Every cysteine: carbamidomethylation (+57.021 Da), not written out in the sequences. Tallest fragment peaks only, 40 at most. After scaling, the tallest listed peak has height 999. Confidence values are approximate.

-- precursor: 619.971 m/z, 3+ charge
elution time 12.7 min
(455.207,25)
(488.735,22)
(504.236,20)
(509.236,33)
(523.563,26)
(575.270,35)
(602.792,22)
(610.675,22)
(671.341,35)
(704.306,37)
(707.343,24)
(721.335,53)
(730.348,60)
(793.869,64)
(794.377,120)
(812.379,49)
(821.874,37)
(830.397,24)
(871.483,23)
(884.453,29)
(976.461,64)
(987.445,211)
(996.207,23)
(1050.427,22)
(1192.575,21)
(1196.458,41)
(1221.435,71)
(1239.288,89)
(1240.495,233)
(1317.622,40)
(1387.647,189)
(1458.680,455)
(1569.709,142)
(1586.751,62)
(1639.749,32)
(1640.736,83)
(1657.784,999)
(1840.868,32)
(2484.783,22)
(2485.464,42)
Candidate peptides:
- TVAQAANSKPWEAGGGEGK, 90%
PTMs: none
Formula: C79H124N24O28
Calculated mass: 1856.9017 Da
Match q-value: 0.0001
Precursor neutral mass: 1856.891 Da
Interpreted peaks:
(455.207,25) (none)
(488.735,22) (none)
(504.236,20) (y6)
(509.236,33) (none)
(523.563,26) (none)
(575.270,35) (y7)
(602.792,22) (none)
(610.675,22) (none)
(671.341,35) (none)
(704.306,37) (y8)
(707.343,24) (none)
(721.335,53) (y15-NH3++)
(730.348,60) (none)
(793.869,64) (y16++)
(794.377,120) (y16++ iso1)
(812.379,49) (none)
(821.874,37) (none)
(830.397,24) (none)
(871.483,23) (none)
(884.453,29) (none)
(976.461,64) (none)
(987.445,211) (y10)
(996.207,23) (none)
(1050.427,22) (none)
(1192.575,21) (none)
(1196.458,41) (none)
(1221.435,71) (none)
(1239.288,89) (none)
(1240.495,233) (none)
(1317.622,40) (none)
(1387.647,189) (y14)
(1458.680,455) (y15)
(1569.709,142) (y16-NH3)
(1586.751,62) (y16)
(1639.749,32) (y17-H2O)
(1640.736,83) (y17-NH3)
(1657.784,999) (y17)
(1840.868,32) (none)
(2484.783,22) (none)
(2485.464,42) (none)

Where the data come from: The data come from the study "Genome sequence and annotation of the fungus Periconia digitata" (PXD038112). The biological material was derived from Periconia digitata. Experimental condition: strain: Y3 (CNCM I-4278); material: mycelium. Proteins were cut into peptides with trypsin. Instrument = timsTOF Pro.